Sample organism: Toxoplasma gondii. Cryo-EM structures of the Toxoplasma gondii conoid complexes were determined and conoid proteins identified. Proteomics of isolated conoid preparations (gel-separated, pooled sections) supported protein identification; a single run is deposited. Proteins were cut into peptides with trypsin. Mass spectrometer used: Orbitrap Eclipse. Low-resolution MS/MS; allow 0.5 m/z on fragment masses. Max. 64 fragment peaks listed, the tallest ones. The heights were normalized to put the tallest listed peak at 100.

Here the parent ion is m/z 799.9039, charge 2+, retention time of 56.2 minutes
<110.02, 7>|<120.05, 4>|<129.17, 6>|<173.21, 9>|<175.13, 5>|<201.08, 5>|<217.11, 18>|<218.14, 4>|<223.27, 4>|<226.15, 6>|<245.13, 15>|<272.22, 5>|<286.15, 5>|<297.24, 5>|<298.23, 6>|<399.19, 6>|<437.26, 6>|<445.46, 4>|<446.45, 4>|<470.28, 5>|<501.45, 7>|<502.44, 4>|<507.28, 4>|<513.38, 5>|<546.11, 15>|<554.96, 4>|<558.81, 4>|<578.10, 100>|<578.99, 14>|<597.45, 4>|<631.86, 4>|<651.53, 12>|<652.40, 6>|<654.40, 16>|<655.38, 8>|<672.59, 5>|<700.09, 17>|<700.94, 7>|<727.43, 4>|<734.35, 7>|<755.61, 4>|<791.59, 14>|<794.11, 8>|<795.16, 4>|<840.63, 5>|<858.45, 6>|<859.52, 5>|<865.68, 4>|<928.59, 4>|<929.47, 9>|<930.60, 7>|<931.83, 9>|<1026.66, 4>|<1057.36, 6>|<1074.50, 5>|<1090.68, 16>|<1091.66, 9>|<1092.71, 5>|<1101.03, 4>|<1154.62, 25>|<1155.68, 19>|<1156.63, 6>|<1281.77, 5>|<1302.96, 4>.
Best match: SLPFPGAAGM[+15.9949]PSPTPR, probability 99%
Mods: oxidation on M10 | Calculated monoisotopic mass: 1597.7923 Da | Backbone bonds with an ion: 9 of 15 | Protein match: Uncharacterized protein (TGME49_234250, S8ETW5) | Protein positions: 635-650
Ion assignments: immonium F 120.05 | a2 173.21 | y1 175.13 | b2 201.08 | y2 272.22 | b3 298.23 | b4 445.46 | y4 470.28 | y12++ 578.10 | y13++ 651.53 | y6 654.40 | y6 isotope 655.38 | y14++ 700.09 | y8 858.45 | y9 929.47 | y9 isotope 930.60 | y12 1154.62 | y12 isotope 1155.68